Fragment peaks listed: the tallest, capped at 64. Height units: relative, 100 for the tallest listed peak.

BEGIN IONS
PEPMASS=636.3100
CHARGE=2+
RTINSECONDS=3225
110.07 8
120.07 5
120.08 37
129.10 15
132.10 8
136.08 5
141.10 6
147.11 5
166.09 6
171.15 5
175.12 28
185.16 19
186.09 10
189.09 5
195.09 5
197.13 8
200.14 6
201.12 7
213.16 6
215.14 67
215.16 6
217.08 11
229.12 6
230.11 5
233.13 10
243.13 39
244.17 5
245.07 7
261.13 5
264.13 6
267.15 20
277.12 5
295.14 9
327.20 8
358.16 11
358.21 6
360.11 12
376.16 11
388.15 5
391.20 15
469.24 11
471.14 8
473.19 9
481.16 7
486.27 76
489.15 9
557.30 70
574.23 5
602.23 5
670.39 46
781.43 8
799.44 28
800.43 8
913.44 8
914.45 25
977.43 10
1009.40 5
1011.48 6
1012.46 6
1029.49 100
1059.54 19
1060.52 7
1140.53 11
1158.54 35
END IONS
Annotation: 175.12 y1+ +R, 486.27 y4+ +PVD, 557.30 y5+ +A, 670.39 y6+ +L, 799.44 y7+ +E, 914.45 y8+ +N(deam), 1029.49 y9+ +D, 1158.54 y10+ +E, 243.13 b2+ +IE, 358.16 b3+ +D, 473.19 b4+ +N(deam), 602.23 b5+ +E, 469.24 y4-NH3+, 781.43 y7-H2O+, 1011.48 y9-H2O+, 1012.46 y9-NH3+, 1140.53 y10-H2O+, 215.14 a2+, 574.23 a5+, 197.13 internal-PV, 360.11 internal-EDN(deam), 489.15 internal-EDN(deam)E
Likeliest peptide: IEDN(deam)ELAPVDR (99%)
PTMs: deamidation on N4; Formula: C53H86N14O22; Theoretical neutral mass: 1270.6041 Da; Precursor mass error: +1.0 ppm; Backbone bonds with an ion: 8 of 10; Source protein: Villin-1 (vil1, F1QVU3); Taxon: Danio rerio; Order not fixed by the main ion series: P8-D10

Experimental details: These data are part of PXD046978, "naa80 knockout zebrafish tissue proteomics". Species of origin: Danio rerio. Conditions of this sample: material: gut; genotype: wild type. Protease for the digest: trypsin. Fragmentation by HCD; spectra measured on Orbitrap Exploris 480.